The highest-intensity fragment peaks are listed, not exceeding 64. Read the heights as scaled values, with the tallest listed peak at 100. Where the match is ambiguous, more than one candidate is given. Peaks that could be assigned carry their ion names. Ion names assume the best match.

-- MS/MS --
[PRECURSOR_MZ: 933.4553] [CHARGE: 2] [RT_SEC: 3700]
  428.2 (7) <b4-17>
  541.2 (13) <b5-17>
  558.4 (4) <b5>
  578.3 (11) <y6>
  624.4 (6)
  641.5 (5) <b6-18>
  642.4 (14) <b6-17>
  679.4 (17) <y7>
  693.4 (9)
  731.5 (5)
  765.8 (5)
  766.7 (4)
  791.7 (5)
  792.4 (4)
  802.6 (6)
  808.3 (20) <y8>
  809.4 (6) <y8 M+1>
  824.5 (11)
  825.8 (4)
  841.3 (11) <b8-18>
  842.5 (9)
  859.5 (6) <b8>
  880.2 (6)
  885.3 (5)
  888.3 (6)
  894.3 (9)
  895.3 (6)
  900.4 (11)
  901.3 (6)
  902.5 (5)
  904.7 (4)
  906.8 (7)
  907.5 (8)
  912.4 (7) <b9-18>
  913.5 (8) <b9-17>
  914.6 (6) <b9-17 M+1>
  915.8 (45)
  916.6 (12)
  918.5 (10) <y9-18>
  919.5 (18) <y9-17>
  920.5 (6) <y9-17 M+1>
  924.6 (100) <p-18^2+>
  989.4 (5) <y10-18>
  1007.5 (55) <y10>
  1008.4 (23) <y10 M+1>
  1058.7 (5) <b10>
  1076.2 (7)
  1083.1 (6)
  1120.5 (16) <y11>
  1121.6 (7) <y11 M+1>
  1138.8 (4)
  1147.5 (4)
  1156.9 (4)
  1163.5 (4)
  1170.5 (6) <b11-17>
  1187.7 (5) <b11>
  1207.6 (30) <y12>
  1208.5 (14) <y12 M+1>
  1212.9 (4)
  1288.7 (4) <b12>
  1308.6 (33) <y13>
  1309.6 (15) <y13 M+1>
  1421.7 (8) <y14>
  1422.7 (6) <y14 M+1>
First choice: QSTQLTSLAQETGSTGEK (almost certain)
Modifications: none
Formula: C75H128N22O33
Calculated monoisotopic mass: 1864.9014 Da
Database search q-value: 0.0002

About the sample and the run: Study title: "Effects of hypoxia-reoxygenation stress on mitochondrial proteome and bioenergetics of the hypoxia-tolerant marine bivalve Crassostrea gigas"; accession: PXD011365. This one is from Magallana gigas. Experimental condition: material: gill mitochondria; extract: phosphoprotein-enriched mitochondrial proteins. Proteins were proteolysed with trypsin. The experiment used CID for fragmentation. Fragments were measured at unit resolution, so match them within 0.5 m/z.